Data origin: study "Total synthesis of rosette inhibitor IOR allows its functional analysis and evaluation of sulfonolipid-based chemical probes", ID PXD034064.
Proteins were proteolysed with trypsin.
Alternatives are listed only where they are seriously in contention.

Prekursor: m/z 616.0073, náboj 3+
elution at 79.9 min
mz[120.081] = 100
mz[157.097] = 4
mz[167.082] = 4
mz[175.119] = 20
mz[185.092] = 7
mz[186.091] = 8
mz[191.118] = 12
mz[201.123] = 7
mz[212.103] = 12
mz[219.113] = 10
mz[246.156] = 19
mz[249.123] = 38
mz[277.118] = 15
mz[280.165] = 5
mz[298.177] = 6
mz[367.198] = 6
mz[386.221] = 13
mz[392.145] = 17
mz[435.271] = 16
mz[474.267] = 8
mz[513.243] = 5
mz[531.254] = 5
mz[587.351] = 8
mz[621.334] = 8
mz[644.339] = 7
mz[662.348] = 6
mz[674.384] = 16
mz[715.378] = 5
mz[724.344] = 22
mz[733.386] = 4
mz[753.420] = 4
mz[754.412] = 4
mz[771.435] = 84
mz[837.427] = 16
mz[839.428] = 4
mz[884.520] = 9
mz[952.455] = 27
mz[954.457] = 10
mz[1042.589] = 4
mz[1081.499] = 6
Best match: FATASALAASALPSLVEAR 99%
Modifications: none; Mass error: +0.2 ppm; Explained intensity: 64%; Source protein: Ras2 (PTSG_04610, F2U7X6); Location: 122-140; Protein's organism: Salpingoeca rosetta; Measured neutral mass: 1845.000 Da
Ion assignments:
  120.081 imm F
  771.435 y7
  175.119 y1
  246.156 y2
  674.384 y6
  386.221 y7²⁺
  191.118 a2
  219.113 b2
  884.520 y8
  474.267 y4
  587.351 y5
  644.339 b7-H2O
  185.092 int(PS)
  201.123 int(SL)
  298.177 int(LPS)
  662.348 b7
  531.254 b6-H2O
  715.378 b8-H2O
  280.165 int(LPS-H2O)
  157.097 int(PS-CO)
  1042.589 y10
  733.386 b8
  754.412 y7-NH3
  753.420 y7-H2O
  167.082 int(PS-H2O)